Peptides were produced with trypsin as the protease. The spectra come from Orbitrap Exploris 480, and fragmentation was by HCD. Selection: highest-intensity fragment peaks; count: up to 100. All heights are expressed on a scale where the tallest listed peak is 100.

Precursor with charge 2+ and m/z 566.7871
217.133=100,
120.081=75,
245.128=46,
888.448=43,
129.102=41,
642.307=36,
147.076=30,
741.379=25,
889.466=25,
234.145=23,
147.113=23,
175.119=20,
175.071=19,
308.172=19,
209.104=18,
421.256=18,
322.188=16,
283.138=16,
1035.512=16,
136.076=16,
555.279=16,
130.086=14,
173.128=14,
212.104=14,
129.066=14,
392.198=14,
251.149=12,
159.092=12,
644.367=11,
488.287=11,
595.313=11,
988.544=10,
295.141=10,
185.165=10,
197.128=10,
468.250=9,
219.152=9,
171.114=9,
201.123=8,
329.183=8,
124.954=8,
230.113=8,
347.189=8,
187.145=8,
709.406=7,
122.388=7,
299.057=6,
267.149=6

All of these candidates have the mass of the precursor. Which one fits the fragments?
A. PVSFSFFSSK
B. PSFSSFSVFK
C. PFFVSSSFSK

Candidate C.

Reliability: 99%
Fragment annotation: {"217.13": "a2", "120.08": "imm(F)", "245.13": "b2", "888.45": "y8", "129.10": "y1-H2O", "642.31": "y6", "147.08": "internal SS-CO", "741.38": "y7", "234.15": "y2", "147.11": "y1", "175.07": "internal SS", "1035.51": "y9", "555.28": "y5", "130.09": "y1-NH3", "392.20": "b3", "468.25": "y4"}